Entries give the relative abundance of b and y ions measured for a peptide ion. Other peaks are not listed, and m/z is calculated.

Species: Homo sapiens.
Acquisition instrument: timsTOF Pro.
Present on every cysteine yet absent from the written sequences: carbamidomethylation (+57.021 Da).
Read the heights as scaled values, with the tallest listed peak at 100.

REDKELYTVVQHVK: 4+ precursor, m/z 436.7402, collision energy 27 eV
246.181 Th / 31 (y2)
286.151 Th / 49 (b2)
329.661 Th / 39 (b5^2)
355.221 Th / 28 (y6^2)
383.240 Th / 42 (y3)
386.203 Th / 46 (b6^2)
401.178 Th / 100 (b3)
405.745 Th / 41 (y7^2)
467.735 Th / 28 (b7^2)
511.299 Th / 25 (y4)
529.273 Th / 84 (b4)
567.793 Th / 34 (b9^2)
610.367 Th / 55 (y5)
658.315 Th / 47 (b5)
709.436 Th / 18 (y6)
771.400 Th / 19 (b6)
810.483 Th / 38 (y7)
934.463 Th / 5 (b7)
973.547 Th / 18 (y8)
1035.510 Th / 15 (b8)

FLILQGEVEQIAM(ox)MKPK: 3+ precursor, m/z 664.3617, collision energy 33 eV
244.166 Th / 75 (y2)
261.160 Th / 34 (b2)
361.190 Th / 9 (y6^2)
374.244 Th / 61 (b3)
487.328 Th / 32 (b4)
546.283 Th / 100 (y9^2)
595.817 Th / 65 (y10^2)
615.386 Th / 25 (b5)
650.336 Th / 33 (y5)
688.849 Th / 65 (y12^2)
721.374 Th / 59 (y6)
752.879 Th / 51 (y13^2)
801.451 Th / 66 (b7)
809.421 Th / 39 (y14^2)
834.458 Th / 38 (y7)
874.460 Th / 9 (b15^2)
962.516 Th / 21 (y8)
1029.562 Th / 9 (b9)
1091.559 Th / 24 (y9)
1157.620 Th / 9 (b10)
1190.627 Th / 26 (y10)
1376.691 Th / 70 (y12)

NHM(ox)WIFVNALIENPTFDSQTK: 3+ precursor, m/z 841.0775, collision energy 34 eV
248.160 Th / 23 (y2)
252.109 Th / 16 (b2)
293.116 Th / 24 (b4^2)
376.219 Th / 4 (y3)
399.145 Th / 24 (b3)
413.701 Th / 33 (y7^2)
423.192 Th / 19 (b6^2)
462.227 Th / 22 (y8^2)
463.251 Th / 22 (y4)
472.726 Th / 34 (b7^2)
519.249 Th / 24 (y9^2)
529.747 Th / 31 (b8^2)
565.266 Th / 100 (b9^2)
578.278 Th / 28 (y5)
583.770 Th / 19 (y10^2)
585.224 Th / 13 (b4)
621.808 Th / 71 (b10^2)
640.312 Th / 26 (y11^2)
678.350 Th / 26 (b11^2)
696.854 Th / 28 (y12^2)
698.308 Th / 30 (b5)
725.346 Th / 14 (y6)
742.871 Th / 8 (b12^2)
799.893 Th / 12 (b13^2)
826.394 Th / 24 (y7)
845.376 Th / 43 (b6)
912.462 Th / 8 (y16^2)
923.447 Th / 44 (y8)
944.445 Th / 31 (b7)
1037.490 Th / 17 (y9)
1058.488 Th / 23 (b8)
1073.507 Th / 14 (b18^2)
1129.525 Th / 15 (b9)
1166.532 Th / 23 (y10)
1242.609 Th / 23 (b10)
1279.616 Th / 15 (y11)
1355.693 Th / 12 (b11)
1392.701 Th / 18 (y12)

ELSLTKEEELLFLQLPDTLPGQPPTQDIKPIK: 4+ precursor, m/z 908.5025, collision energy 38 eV
260.197 Th / 31 (y2)
330.166 Th / 15 (b3)
357.250 Th / 19 (y3)
443.250 Th / 30 (b4)
485.345 Th / 9 (y4)
530.264 Th / 28 (b9^2)
544.298 Th / 4 (b5)
568.837 Th / 46 (y10^2)
586.806 Th / 22 (b10^2)
598.429 Th / 24 (y5)
643.348 Th / 39 (b11^2)
661.377 Th / 4 (y12^2)
709.904 Th / 25 (y13^2)
713.456 Th / 11 (y6)
716.882 Th / 20 (b12^2)
766.446 Th / 23 (y14^2)
773.424 Th / 17 (b13^2)
801.435 Th / 19 (b7)
816.970 Th / 12 (y15^2)
837.453 Th / 15 (b14^2)
841.514 Th / 4 (y7)
874.483 Th / 19 (y16^2)
893.995 Th / 25 (b15^2)
923.009 Th / 100 (y17^2)
930.478 Th / 32 (b8)
942.562 Th / 10 (y8)
979.552 Th / 17 (y18^2)
1039.615 Th / 13 (y9)
1043.581 Th / 29 (y19^2)
1059.520 Th / 19 (b9)
1100.123 Th / 19 (y20^2)
1136.667 Th / 24 (y10)
1155.628 Th / 24 (b20^2)
1172.604 Th / 16 (b10)
1173.657 Th / 7 (y21^2)
1285.689 Th / 22 (b11)
1418.800 Th / 4 (y13)
1432.757 Th / 14 (b12)

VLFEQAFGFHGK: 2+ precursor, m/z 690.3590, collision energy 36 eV
341.193 Th / 50 (y3)
360.228 Th / 21 (b3)
488.262 Th / 53 (y4)
489.271 Th / 43 (b4)
545.283 Th / 94 (y5)
617.329 Th / 45 (b5)
688.366 Th / 20 (b6)
692.352 Th / 100 (y6)
763.389 Th / 35 (y7)
891.447 Th / 24 (y8)
892.456 Th / 31 (b8)
1020.490 Th / 33 (y9)
1167.558 Th / 8 (y10)
1280.642 Th / 25 (y11)

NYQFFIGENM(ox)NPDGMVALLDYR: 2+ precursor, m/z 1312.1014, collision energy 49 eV
338.182 Th / 61 (y2)
453.209 Th / 76 (y3)
566.293 Th / 69 (y4)
679.377 Th / 52 (y5)
700.309 Th / 100 (b5)
750.414 Th / 61 (y6)
1037.545 Th / 72 (y9)

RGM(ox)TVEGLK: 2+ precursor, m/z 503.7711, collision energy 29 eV
260.197 Th / 45 (y2)
317.218 Th / 55 (y3)
446.261 Th / 45 (y4)
462.213 Th / 41 (b4)
545.329 Th / 53 (y5)
561.281 Th / 100 (b5)
646.377 Th / 46 (y6)
690.324 Th / 88 (b6)
747.345 Th / 86 (b7)
860.429 Th / 54 (b8)

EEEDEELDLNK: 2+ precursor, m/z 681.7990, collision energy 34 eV
259.092 Th / 16 (b2)
261.156 Th / 20 (y2)
374.240 Th / 18 (y3)
388.135 Th / 24 (b3)
489.267 Th / 100 (y4)
503.162 Th / 30 (b4)
602.351 Th / 42 (y5)
731.393 Th / 40 (y6)
761.247 Th / 5 (b6)
860.436 Th / 64 (y7)
975.463 Th / 43 (y8)
1104.505 Th / 27 (y9)